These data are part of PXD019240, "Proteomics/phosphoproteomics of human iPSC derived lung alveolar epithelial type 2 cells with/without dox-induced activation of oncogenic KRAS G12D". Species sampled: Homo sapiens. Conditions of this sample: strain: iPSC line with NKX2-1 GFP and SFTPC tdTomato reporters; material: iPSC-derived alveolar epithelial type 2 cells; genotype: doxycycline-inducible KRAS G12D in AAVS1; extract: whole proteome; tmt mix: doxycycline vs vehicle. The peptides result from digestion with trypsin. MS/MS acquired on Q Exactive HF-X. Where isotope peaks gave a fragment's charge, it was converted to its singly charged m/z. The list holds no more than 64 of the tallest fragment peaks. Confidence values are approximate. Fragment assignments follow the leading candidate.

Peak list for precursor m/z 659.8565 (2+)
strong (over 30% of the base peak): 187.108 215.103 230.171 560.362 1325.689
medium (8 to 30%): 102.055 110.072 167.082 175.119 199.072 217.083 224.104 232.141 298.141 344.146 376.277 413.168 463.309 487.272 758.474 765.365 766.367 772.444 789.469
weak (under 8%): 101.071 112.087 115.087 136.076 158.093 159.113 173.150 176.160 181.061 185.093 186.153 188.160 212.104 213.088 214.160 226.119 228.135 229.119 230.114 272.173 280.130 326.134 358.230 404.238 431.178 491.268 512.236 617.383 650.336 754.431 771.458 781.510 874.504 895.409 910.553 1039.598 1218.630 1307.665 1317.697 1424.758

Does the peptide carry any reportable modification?
Yes, the peptide is modified: a TMT 6/10/11-plex tag on K10.

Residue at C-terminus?
Lysine (K)

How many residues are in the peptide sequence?
10 residues in total.

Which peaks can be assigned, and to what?
101.071 imm. Q | 102.055 imm. E | 167.082 internal-PS-H2O | 185.093 internal-PS | 187.108 a(2) | 199.072 internal-ES-H2O | 212.104 internal-QT-H2O | 215.103 b(2) | 217.083 internal-ES | 228.135 internal-VQ | 229.119 internal-VE | 230.114 internal-QT | 230.171 cleaved tag | 326.134 b(3)-H2O | 344.146 b(3) | 376.277 y(1) | 413.168 b(4)-H2O | 431.178 b(4) | 463.309 y(2) | 512.236 b(5)-H2O | 560.362 y(3) | 771.458 y(5)-H2O | 772.444 y(5)-NH3 | 789.469 y(5)

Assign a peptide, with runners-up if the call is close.
  DVESVQTPSK[+229.1629] 0.99

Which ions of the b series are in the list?
b2, b3 and b4.